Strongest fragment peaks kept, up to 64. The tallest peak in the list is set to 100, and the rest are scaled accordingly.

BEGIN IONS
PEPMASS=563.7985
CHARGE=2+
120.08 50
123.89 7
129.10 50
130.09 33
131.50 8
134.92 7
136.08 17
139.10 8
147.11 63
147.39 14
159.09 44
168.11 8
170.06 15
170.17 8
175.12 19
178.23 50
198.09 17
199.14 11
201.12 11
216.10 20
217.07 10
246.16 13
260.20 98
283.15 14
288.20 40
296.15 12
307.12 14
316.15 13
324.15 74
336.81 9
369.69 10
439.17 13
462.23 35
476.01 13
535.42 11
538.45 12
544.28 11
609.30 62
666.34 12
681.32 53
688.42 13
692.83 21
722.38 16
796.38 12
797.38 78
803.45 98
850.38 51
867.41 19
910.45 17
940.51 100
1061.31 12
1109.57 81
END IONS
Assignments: 129.10: y1-H2O | 130.09: y1-NH3 | 147.11: y1 | 159.09: immonium W | 260.20: y2 | 296.15: a2 | 316.15: internal DLS | 324.15: b2 | 439.17: b3 | 688.42: y6 | 803.45: y7 | 940.51: y8
Call: WHDLSLDLK
Posterior probability: 99%
Molecular formula: C52H79N13O15; Theoretical neutral mass: 1125.5819 Da; Precursor error: +0.5 ppm; Matched intensity: 41%; Bonds covered: 5 of 8; Species: Trichoplusia ni; Neutral mass: 1125.582 Da; Residues whose order the peaks leave open: L4-D7

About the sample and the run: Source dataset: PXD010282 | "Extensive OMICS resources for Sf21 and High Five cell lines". Species in the dataset: Spodoptera frugiperda and Trichoplusia ni. The sample: strain: High Five; material: cells; extract: tryptic peptides, high pH reversed-phase prefractionated; method: MaxQuant Andromeda peak list, HCD FTMS. Cleavage enzyme: trypsin. Where isotope peaks gave a fragment's charge, it was converted to its singly charged m/z.